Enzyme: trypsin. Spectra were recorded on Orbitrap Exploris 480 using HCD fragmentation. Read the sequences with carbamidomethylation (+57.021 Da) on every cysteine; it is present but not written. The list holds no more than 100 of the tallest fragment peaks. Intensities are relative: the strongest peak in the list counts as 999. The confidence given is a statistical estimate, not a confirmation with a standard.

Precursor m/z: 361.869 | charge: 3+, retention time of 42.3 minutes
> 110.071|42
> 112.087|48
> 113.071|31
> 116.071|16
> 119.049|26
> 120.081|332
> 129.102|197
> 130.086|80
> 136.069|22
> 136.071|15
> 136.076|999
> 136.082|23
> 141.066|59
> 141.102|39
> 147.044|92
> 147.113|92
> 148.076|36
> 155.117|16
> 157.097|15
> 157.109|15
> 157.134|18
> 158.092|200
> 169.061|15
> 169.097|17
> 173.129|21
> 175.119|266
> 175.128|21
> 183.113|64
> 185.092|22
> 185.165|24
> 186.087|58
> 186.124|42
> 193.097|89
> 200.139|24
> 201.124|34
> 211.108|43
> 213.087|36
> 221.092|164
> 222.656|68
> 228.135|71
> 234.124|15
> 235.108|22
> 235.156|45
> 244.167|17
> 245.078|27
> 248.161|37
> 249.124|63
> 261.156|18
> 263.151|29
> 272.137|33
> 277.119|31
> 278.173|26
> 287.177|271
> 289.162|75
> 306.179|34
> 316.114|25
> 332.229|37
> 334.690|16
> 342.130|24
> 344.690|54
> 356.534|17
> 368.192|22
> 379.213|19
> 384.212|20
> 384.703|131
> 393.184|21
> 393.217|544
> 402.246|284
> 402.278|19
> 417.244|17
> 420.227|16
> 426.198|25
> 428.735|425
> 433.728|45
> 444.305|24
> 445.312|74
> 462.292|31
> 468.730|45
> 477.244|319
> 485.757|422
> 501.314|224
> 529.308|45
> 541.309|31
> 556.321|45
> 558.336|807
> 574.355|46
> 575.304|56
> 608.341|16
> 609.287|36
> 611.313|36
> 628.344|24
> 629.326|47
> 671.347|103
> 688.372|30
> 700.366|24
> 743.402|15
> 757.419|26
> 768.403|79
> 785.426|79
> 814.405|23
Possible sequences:
  INAPDELRR: 0.99
PTMs: none
Chemical formula: C45H78N16O15
Calculated mass: 1082.5833 Da
Matched intensity: 39%
Bonds covered: 7 of 8
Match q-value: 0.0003
Stretches of unproven order: L7-R8
Fragment ions:
| m/z | ion |
|---|---|
| 112.09 | immonium R-NH3 |
| 157.11 | y1-H2O |
| 158.09 | y1-NH3 |
| 175.12 | y1 |
| 200.14 | a2 |
| 211.11 | b2-NH3 |
| 222.66 | y3++ |
| 228.14 | b2 |
| 278.17 | y4-H2O++ |
| 287.18 | y4++ |
| 342.13 | internal PDE |
| 344.69 | y5++ |
| 384.21 | y6-H2O++ |
| 384.70 | y6-NH3++ |
| 393.22 | y6++ |
| 420.23 | y7-NH3++ |
| 428.74 | y7++ |
| 444.31 | y3 |
| 477.24 | y8-NH3++ |
| 485.76 | y8++ |
| 556.32 | y4-NH3 |
| 611.31 | internal PDELR |
| 671.35 | y5-NH3 |
| 688.37 | y5 |
| 768.40 | y6-NH3 |
| 785.43 | y6 |